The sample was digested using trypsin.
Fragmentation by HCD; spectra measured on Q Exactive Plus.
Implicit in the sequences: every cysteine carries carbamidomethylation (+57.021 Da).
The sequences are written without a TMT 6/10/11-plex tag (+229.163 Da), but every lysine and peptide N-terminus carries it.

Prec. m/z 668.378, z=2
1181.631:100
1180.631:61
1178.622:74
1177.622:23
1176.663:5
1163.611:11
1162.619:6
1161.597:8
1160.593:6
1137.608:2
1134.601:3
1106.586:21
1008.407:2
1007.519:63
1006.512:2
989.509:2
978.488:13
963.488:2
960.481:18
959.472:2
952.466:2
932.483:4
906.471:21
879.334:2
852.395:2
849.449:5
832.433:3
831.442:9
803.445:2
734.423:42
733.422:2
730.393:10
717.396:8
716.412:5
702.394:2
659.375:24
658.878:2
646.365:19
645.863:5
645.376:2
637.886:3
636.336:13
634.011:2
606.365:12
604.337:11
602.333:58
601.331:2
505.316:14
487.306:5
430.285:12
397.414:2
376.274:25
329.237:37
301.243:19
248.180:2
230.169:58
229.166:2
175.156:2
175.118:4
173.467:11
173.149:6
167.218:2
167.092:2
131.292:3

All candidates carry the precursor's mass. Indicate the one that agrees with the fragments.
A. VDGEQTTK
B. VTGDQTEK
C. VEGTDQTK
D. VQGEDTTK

Choice B, VTGDQTEK.

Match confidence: 99%
Fragment ions: 376.274: y1 | 505.316: y2 | 606.365: y3 | 734.423: y4 | 849.449: y5 | 906.471: y6 | 1007.519: y7 | 329.237: b1 | 430.285: b2 | 487.306: b3 | 602.333: b4 | 730.393: b5 | 831.442: b6 | 960.481: b7 | 716.412: y4-H2O | 717.396: y4-NH3 | 989.509: y7-H2O | 301.243: a1 | 702.394: a5 | 803.445: a6 | 932.483: a7 | 659.375: p-H2O++ | 230.169: cleaved tag